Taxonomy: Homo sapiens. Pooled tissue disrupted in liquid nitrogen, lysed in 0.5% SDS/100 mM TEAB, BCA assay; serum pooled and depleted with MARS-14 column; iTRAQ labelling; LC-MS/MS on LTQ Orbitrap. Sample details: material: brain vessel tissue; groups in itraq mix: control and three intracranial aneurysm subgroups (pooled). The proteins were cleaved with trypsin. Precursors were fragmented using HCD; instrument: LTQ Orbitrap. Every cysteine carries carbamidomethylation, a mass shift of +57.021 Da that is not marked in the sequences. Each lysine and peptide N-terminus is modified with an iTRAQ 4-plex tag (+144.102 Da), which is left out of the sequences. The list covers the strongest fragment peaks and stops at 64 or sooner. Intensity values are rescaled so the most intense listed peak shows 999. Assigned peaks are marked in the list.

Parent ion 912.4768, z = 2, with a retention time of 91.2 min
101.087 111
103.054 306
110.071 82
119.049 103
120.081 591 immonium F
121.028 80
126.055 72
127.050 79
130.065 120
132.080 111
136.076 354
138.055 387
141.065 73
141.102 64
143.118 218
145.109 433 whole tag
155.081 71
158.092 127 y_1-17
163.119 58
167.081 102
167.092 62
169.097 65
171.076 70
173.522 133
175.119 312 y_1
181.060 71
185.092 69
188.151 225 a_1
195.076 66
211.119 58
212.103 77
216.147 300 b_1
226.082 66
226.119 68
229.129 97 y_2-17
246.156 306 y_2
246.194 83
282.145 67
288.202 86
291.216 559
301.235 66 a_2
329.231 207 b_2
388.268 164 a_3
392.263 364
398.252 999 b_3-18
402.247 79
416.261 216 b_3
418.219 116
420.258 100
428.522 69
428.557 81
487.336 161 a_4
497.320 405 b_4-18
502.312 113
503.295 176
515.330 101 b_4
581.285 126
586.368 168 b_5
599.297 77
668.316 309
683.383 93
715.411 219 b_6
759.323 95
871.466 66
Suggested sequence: ALSVAELTQQMFDAR
Estimated confidence: 99%
Modifications: only the fixed ones | Mass error: +1.2 ppm | Cleavages seen: 8 of 14 | Taxon: Homo sapiens | Order taken from the database: L7-D13